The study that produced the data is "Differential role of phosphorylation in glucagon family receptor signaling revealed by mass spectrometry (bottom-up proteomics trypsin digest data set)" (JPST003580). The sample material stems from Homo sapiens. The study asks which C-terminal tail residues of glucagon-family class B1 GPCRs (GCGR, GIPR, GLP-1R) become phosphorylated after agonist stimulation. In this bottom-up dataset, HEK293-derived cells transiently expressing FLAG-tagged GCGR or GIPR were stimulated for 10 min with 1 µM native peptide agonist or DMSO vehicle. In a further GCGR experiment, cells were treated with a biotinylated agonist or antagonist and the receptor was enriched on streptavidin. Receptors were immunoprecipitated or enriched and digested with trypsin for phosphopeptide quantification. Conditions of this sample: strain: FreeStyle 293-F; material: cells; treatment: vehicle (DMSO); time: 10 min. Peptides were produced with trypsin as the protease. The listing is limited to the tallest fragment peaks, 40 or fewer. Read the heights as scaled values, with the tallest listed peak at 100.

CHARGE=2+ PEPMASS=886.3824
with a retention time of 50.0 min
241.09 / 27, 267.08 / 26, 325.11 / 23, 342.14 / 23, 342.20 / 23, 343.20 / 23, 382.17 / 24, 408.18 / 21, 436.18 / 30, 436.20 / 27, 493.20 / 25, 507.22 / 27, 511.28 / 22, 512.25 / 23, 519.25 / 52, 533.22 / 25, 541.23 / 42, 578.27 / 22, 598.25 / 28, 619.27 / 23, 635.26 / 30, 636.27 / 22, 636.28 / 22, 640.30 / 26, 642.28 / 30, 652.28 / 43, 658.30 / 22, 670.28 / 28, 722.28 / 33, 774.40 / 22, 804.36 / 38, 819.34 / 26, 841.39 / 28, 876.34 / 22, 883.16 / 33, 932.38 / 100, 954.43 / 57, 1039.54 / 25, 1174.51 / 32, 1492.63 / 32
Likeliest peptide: (cam)-SGFSFSRGC(cam)SYTC(cam)AK - 35%
Interpreted peaks: 436.18 is b4 | 642.28 is y5 | 652.28 is b6-H2O | 670.28 is b6